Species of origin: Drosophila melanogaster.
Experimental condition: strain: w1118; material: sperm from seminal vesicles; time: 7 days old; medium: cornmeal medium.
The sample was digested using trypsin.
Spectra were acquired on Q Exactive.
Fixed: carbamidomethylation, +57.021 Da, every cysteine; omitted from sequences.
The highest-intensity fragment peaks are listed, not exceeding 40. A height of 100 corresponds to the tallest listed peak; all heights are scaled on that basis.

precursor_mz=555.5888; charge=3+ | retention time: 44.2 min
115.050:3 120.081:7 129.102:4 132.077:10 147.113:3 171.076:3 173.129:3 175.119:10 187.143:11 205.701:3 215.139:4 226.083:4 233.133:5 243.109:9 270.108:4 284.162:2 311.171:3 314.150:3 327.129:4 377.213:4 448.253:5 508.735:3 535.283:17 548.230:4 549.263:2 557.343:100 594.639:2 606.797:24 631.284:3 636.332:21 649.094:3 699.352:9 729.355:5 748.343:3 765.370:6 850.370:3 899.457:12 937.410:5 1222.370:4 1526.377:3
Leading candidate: NQPSFGPGDETSATTR (0.99)
Modified residues: none | Molecular formula: C68H105N21O28 | Precursor mass error: +0.5 ppm | Explained intensity: 31% | Residues whose order the peaks leave open: N1-Q2, P3-G6, G8-D9
Marked peaks: 175.119 = y1, 377.213 = y3, 448.253 = y4, 535.283 = y5, 636.332 = y6, 765.370 = y7, 937.410 = y9, 243.109 = b2, 631.284 = b6, 748.343 = y7-NH3, 508.735 = y10-H2O^2, 226.083 = b2-NH3, 270.108 = internal PGD, 327.129 = internal GPGD, 120.081 = immonium F